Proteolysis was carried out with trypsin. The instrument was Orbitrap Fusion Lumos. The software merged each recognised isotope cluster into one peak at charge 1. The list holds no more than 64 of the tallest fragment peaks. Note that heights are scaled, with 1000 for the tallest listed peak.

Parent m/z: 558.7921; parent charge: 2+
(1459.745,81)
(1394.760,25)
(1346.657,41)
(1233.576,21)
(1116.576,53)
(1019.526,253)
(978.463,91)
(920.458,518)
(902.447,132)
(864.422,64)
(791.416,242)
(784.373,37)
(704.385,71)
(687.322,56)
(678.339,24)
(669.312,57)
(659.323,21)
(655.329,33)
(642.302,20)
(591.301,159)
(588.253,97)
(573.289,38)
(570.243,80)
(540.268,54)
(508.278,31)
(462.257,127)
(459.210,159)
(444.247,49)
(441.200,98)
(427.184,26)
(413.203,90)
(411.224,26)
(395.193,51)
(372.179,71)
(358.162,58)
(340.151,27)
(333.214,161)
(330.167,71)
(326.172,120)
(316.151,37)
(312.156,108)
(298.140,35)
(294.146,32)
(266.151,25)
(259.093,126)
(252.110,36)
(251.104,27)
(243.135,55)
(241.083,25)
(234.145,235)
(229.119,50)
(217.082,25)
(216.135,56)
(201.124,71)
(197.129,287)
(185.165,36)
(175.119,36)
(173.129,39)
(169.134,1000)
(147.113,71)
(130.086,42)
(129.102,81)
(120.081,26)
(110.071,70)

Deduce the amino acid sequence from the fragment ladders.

The neutral mass calculated from the precursor m/z 558.7921 and charge 2+ is 1115.570 Da.

y series from the C-terminal end, starting value H2O + H+ (19.018):
y1 147.113: +128.095 = K
y2 234.145: +87.032 = S
y3 333.214: +99.069 = V
y4 462.257: +129.043 = E
y5 591.301: +129.044 = E
y6 704.385: +113.084 = L/I
y7 791.416: +87.031 = S
y8 920.458: +129.042 = E
y9 1019.526: +99.068 = V
Spacing between the final y ion and MH+: 97.05 = P

The b series goes from the N-terminus, and its starting value is a proton (1.007):
b2 197.129: +196.122 = a mass that would fit P + V
b3 326.172: +129.043 = E
b4 413.203: +87.031 = S
b6 655.329: +242.126 = a mass that would fit E + L/I, or K + N
b7 784.373: +129.044 = E
Beyond the last b ion, up to the whole peptide (MH+, less water): 314.19 = a mass that would fit K + W

Peptide: PVESIEEVSK | calculated mass: 1115.571 Da. The mass differences alone cannot distinguish L from I.

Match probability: 0.99
Fragment matches:
m/z 129.102: y1-H2O
m/z 130.086: y1-NH3
m/z 147.113: y1
m/z 169.134: a2
m/z 173.129: internal SI-CO
m/z 197.129: b2
m/z 201.124: internal SI
m/z 216.135: y2-H2O
m/z 217.082: internal ES
m/z 229.119: internal VE
m/z 234.145: y2
m/z 241.083: internal EE-H2O
m/z 243.135: internal IE
m/z 259.093: internal EE
m/z 298.140: internal VES-H2O
m/z 312.156: internal ESI-H2O
m/z 316.151: internal VES
m/z 326.172: b3
m/z 330.167: internal ESI
m/z 333.214: y3
m/z 340.151: internal EEV-H2O
m/z 358.162: internal EEV
m/z 372.179: internal IEE
m/z 395.193: b4-H2O
m/z 413.203: b4
m/z 444.247: y4-H2O
m/z 459.210: internal ESIE
m/z 462.257: y4
m/z 508.278: b5-H2O
m/z 573.289: y5-H2O
m/z 591.301: y5
m/z 655.329: b6
m/z 704.385: y6
m/z 784.373: b7
m/z 791.416: y7
m/z 902.447: y8-H2O
m/z 920.458: y8
m/z 1019.526: y9
m/z 1116.576: parent